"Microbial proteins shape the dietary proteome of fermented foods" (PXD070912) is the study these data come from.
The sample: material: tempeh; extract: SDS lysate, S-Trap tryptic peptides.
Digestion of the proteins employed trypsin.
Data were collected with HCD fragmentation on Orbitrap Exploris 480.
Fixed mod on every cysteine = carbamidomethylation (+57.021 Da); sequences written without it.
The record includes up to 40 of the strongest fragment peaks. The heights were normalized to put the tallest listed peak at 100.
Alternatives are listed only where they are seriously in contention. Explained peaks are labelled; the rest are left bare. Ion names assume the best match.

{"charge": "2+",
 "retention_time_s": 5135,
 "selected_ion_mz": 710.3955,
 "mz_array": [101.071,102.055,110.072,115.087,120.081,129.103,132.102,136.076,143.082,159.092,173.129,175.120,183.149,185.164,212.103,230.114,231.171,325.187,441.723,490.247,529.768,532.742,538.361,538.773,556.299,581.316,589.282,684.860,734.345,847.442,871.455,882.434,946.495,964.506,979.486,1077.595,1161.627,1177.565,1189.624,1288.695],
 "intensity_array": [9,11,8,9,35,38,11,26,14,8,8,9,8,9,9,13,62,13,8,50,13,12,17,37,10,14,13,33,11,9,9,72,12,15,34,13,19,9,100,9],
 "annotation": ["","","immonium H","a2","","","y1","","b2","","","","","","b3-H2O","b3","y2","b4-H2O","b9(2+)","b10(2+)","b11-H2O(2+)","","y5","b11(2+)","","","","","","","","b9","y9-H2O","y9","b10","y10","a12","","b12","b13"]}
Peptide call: AASILSSHDPPIVL, very high, 99%
Modified residues: none | Molecular formula: C64H106N16O20 | Monoisotopic mass: 1418.7769 Da | Error: -0.3 ppm | Bond coverage: 9 of 13 | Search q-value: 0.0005